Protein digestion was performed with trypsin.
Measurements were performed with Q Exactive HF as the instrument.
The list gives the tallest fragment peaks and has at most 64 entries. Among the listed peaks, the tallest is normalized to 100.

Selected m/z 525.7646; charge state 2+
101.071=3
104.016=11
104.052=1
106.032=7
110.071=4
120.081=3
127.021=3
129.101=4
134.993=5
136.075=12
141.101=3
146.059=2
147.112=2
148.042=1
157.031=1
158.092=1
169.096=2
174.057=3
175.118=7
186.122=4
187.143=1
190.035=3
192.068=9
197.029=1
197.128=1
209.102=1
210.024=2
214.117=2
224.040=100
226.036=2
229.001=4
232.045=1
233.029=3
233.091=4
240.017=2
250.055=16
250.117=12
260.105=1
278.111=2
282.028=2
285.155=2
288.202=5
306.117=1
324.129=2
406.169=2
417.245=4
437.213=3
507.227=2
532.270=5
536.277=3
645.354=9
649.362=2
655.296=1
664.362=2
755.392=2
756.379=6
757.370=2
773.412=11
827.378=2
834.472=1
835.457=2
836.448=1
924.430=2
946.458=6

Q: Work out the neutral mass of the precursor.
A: Computed: 1049.515 Da. Method: (m/z − 1.00728) × 2.

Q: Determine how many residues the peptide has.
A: Residues: 8.

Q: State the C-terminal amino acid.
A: That is arginine (R).

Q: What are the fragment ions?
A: 175.12 y1; 288.20 y2; 417.25 y3; 532.27 y4; 645.35 y5; 773.41 y6; 278.11 b2; 406.17 b3; 158.09 y1-NH3; 756.38 y6-NH3; 260.11 b2-H2O; 250.12 a2; 101.07 immonium Q; 136.08 immonium Y

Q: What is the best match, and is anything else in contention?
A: NYQLDEIR
Reliability: 99%
Next best: nothing close

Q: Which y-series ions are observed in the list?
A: y1, y2, y3, y4, y5 and y6.